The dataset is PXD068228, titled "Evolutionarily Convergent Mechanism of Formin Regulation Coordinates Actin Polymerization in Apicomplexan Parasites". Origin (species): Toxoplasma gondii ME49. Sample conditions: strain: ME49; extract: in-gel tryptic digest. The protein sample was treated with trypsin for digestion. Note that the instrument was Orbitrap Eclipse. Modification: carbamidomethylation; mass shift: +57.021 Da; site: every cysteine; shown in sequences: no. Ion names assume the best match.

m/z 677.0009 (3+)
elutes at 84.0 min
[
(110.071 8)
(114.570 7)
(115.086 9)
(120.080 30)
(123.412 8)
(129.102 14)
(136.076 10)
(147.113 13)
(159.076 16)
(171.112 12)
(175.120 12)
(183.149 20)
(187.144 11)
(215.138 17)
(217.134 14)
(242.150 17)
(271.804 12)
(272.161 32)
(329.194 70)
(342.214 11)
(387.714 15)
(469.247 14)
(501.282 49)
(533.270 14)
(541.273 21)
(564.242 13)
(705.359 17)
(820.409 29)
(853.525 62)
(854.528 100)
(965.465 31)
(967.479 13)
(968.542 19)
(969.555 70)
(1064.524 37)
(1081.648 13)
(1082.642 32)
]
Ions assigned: 120.080 (imm(F)), 129.102 (b2++), 136.076 (imm(Y)), 147.113 (y1), 501.282 (y4), 564.242 (internal PFGFD), 705.359 (b6), 820.409 (y7), 965.465 (b8), 967.479 (y8), 1064.524 (y9)
Peptide candidates:
1) KKDGEFPYPFGFDPAWK - 0.90
Modified residues: none | Formula: C100H133N21O25 | Monoisotopic mass: 2027.9781 Da | Matched intensity: 29% | Backbone bonds with an ion: 7 of 16 | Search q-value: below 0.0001 | Protein: V-type proton ATPase subunit a (TGME49_232830, A0A125YQ93) | Protein positions: 549-565 | Measured neutral mass: 2027.981 Da